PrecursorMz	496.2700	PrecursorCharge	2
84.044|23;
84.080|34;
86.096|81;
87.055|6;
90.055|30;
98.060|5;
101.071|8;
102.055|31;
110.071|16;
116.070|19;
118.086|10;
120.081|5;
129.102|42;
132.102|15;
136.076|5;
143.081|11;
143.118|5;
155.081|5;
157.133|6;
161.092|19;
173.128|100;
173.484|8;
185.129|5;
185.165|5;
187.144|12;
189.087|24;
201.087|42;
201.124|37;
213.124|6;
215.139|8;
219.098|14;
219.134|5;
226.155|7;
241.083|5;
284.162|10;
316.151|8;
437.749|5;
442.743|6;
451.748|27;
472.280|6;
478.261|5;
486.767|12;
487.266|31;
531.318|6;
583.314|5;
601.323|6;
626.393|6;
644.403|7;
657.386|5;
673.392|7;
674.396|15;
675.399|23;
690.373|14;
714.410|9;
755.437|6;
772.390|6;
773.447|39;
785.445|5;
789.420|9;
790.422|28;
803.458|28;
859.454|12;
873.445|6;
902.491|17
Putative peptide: STIKTLEEA
Assignment confidence: 99%
Elemental formula: C42H74N10O17; Intensity explained: 51%; Backbone bonds with an ion: 6 of 8; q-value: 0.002; Protein: Coatomer subunit gamma-1 (COPG1, Q9Y678); Residues: 792-800; Organism: Homo sapiens; Neutral mass: 990.525 Da; Order not fixed by the main ion series: S1-T2, K4-T5
Fragment annotation: imm L/I = 86.096; y2-18 = 201.087; b7 = 773.447; imm K-17 = 84.080; imm E = 102.055; precursor-18^2 = 487.266; y1 = 90.055; y7 = 803.458; b8^2 = 451.748; b2 = 189.087; imm E-18 = 84.044; a2 = 161.092; b8 = 902.491; y6 = 690.373; y2 = 219.098; int. TI-28 = 187.144; b3-18 = 284.162; int. TI = 215.139; b6 = 644.403; int. KTLE = 472.280; b8-18^2 = 442.743; b5 = 531.318; b7-18 = 755.437; b6-18 = 626.393; y7-18 = 785.445

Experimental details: The sample comes from Homo sapiens. HLA-I complexes from SK-N-MC/HLA-A*02:01 cells were immunoprecipitated (bb7.2 then w6/32) and acid-eluted. Peptides were fractionated on monolithic C18 RP-HPLC into pools, then analysed label-free on an Orbitrap Fusion. No protease digestion was performed before the peptides were measured. MS instrument: Orbitrap Fusion | fragmentation: HCD.